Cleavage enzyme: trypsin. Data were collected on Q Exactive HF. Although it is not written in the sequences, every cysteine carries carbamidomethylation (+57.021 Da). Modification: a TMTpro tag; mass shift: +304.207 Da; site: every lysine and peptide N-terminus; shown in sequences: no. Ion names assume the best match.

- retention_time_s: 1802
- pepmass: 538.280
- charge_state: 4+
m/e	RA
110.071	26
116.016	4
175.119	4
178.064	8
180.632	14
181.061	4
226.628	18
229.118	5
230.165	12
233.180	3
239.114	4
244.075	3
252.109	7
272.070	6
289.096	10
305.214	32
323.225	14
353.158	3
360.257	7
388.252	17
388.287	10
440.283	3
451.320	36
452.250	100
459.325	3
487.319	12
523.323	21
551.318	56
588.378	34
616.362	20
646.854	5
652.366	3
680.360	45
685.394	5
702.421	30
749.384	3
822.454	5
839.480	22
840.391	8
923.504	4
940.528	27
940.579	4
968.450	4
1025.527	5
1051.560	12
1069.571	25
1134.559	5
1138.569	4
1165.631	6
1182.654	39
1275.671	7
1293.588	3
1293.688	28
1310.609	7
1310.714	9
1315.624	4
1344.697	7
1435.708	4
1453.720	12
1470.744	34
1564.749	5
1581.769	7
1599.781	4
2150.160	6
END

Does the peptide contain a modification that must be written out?
Yes, the peptide has oxidation on M1.

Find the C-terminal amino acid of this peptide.
Residue: lysine (K).

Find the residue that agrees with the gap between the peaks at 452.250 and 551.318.
Gap 99.068: valine (V), residue mass 99.068.

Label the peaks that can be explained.
110.07 → imm H
229.12 → int(VE)
239.11 → int(TH)
252.11 → int(HN)
289.10 → int(CQ)
305.21 → tag ion
353.16 → int(THN)
451.32 → y1+
452.25 → b1+
487.32 → b2-CH4SO+
523.32 → a2+
551.32 → b2+
588.38 → y2+
616.36 → b3-CH4SO+
646.85 → y8-H2O++
652.37 → a3+
680.36 → b3+
685.39 → y3-NH3+
702.42 → y3+
822.45 → y4-NH3+
839.48 → y4+
840.39 → b4+
923.50 → y5-NH3+
940.53 → y5+
968.45 → b5+
1051.56 → y6-H2O+
1069.57 → y6+
1165.63 → y7-NH3+
1182.65 → y7+
1293.69 → y8-NH3+
1310.71 → y8+
1453.72 → y9-NH3+
1470.74 → y9+
1581.77 → y10-H2O+
1599.78 → y10+

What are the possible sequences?
M(ox)VECQLETHNHK, very strong

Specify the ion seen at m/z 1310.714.
Ion y8+ is the peak at m/z 1310.714: the last 8 residues (QLETHNHK), charge 1+.

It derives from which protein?
non-specific serine/threonine protein kinase (Wnk2, A0A0G2KAS8), residues 1153 to 1164 (not unique: other genes encoding it, 1).

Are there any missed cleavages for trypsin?
No.

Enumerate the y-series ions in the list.
y1, y2, y3, y4, y5, y6, y7, y8, y9 and y10.